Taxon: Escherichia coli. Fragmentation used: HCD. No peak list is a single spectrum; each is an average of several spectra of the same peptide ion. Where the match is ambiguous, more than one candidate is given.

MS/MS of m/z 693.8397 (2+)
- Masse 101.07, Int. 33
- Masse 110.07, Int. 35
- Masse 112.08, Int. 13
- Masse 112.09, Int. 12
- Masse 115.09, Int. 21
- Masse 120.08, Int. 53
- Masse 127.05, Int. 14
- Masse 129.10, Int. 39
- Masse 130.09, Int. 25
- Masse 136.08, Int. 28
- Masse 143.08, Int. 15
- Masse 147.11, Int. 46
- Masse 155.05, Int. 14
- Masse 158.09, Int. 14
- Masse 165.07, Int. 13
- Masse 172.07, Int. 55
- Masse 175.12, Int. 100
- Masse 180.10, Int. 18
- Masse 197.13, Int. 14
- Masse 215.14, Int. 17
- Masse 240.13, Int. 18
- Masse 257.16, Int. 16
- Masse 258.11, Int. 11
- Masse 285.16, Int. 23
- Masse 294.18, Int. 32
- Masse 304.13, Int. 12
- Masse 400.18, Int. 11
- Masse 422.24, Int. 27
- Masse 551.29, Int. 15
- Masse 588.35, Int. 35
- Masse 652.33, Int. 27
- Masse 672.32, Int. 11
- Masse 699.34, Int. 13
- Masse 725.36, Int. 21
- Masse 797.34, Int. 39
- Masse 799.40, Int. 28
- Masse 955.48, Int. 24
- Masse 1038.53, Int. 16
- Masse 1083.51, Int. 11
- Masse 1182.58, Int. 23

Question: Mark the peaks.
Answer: y1 (147.11), y2 (294.18), y4 (422.24), y5 (551.29), y6 (652.33), y7 (799.40), y8 (955.48), b2 (172.07), b3 (285.16), y1-H2O (129.10), y1-NH3 (130.09), y9-CH4SO (1038.53), b2-NH3 (155.05), a3 (257.16), internal EGA (258.11), Imm-F (120.08)

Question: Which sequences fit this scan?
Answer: GNIM(ox)K(fo)FTEGAFK (confidence 99%)

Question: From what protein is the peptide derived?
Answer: Isocitrate dehydrogenase [NADP] (icd, P08200), residues 231 to 242.